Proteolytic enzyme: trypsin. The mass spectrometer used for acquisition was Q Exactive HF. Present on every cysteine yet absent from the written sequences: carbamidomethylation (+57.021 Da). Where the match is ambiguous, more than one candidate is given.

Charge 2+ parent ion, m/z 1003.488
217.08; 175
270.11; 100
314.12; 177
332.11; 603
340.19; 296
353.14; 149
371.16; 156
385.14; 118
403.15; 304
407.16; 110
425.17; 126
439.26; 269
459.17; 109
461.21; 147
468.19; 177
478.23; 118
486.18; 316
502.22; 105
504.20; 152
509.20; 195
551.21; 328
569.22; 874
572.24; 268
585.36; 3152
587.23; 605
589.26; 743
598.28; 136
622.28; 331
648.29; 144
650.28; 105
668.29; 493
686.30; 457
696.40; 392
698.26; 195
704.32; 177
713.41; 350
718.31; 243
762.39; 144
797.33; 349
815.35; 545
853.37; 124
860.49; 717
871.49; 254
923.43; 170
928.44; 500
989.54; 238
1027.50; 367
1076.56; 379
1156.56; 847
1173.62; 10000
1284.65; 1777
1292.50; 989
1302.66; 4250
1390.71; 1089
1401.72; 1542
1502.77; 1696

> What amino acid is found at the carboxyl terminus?
That is lysine (K).

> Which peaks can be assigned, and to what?
1173.62 y10
1302.66 y11
585.36 y5
1284.65 y11-H2O
1502.77 y13
1401.72 y12
589.26 internal-PSEFQ
860.49 y7
587.23 b6-H2O
332.11 b3
815.35 b8-H2O
686.30 b7-H2O
696.40 y6-NH3
1076.56 y9
713.41 y6
486.18 b5-H2O
403.15 b4
340.19 internal-PEL
439.26 internal-PELV
989.54 y8
704.32 b7
217.08 b2
504.20 b5
461.21 internal-PSEF
385.14 b4-H2O

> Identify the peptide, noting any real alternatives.
1) SEDATTVEPSEFQPELVK, secure

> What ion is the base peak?
At m/z 1173.62: y10, corresponding to the last 10 residues (PSEFQPELVK), charge 1+.

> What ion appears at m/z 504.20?
The peak at m/z 504.20 comes from b5, that is, the first 5 residues (SEDAT), charge 1+.